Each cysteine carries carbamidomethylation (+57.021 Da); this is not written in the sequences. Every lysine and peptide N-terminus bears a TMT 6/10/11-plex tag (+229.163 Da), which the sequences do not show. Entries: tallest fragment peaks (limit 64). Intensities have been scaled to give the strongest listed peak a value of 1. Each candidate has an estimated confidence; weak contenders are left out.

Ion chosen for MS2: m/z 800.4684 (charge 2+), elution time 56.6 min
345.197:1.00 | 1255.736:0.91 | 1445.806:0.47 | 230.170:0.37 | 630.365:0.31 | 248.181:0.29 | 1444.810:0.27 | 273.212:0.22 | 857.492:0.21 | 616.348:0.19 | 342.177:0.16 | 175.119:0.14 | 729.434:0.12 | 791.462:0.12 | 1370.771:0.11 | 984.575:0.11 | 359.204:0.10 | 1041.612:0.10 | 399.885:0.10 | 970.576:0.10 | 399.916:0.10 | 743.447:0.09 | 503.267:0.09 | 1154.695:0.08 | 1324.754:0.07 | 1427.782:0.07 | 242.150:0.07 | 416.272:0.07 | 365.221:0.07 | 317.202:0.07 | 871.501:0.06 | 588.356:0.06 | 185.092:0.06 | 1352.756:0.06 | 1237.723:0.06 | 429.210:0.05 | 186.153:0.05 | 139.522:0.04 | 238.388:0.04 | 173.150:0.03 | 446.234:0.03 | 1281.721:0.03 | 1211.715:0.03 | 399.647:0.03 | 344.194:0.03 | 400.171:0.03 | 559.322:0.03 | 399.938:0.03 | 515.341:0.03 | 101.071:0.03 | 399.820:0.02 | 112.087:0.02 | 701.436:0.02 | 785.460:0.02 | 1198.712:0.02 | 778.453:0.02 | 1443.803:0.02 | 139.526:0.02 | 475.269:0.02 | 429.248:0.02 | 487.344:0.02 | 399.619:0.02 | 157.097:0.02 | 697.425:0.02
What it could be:
1. N[Deamidated]GTILQLAISPSR (near certain)
Modified residues: deamidation on N1
Precursor mass error: +1.7 ppm
Matched intensity: 66%
Cleavages seen: 11 of 12
Source protein: Engulfment and cell motility 2 (Elmo2, A0A8I6G6K9)
Position in protein: 85-97
Species: Rattus norvegicus
Peak labels:
345.197:1.00 <b1> | 1255.736:0.91 <y12> | 1445.806:0.47 <?> | 230.170:0.37 <whole tag> | 630.365:0.31 <y6> | 248.181:0.29 <?> | 1444.810:0.27 <?> | 273.212:0.22 <?> | 857.492:0.21 <b6> | 616.348:0.19 <b4> | 342.177:0.16 <y3-NH3> | 175.119:0.14 <y1> | 729.434:0.12 <b5> | 791.462:0.12 <precursor-H2O^2+> | 1370.771:0.11 <?> | 984.575:0.11 <y9> | 359.204:0.10 <y3> | 1041.612:0.10 <b8> | 399.885:0.10 <?> | 970.576:0.10 <b7> | 399.916:0.10 <?> | 743.447:0.09 <y7> | 503.267:0.09 <b3> | 1154.695:0.08 <b9> | 1324.754:0.07 <?> | 1427.782:0.07 <?> | 242.150:0.07 <LQ internal> | 416.272:0.07 <?> | 365.221:0.07 <?> | 317.202:0.07 <a1> | 871.501:0.06 <y8> | 588.356:0.06 <a4> | 185.092:0.06 <SP internal> | 1352.756:0.06 <?> | 1237.723:0.06 <y12-H2O> | 429.210:0.05 <y4-NH3> | 186.153:0.05 <?> | 139.522:0.04 <?> | 238.388:0.04 <?> | 173.150:0.03 <?> | 446.234:0.03 <y4> | 1281.721:0.03 <?> | 1211.715:0.03 <?> | 399.647:0.03 <?> | 344.194:0.03 <?> | 400.171:0.03 <?> | 559.322:0.03 <y5> | 399.938:0.03 <?> | 515.341:0.03 <?> | 101.071:0.03 <immonium Q> | 399.820:0.02 <?> | 112.087:0.02 <immonium R-NH3> | 701.436:0.02 <a5> | 785.460:0.02 <?> | 1198.712:0.02 <y11> | 778.453:0.02 <?> | 1443.803:0.02 <?> | 139.526:0.02 <?> | 475.269:0.02 <a3> | 429.248:0.02 <?> | 487.344:0.02 <?> | 399.619:0.02 <?> | 157.097:0.02 <SP-CO internal> | 697.425:0.02 <?>

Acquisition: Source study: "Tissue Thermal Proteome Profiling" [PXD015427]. The sample was obtained from Rattus norvegicus. Enzyme used for proteolysis: trypsin. Instrument and fragmentation method: Q Exactive, HCD.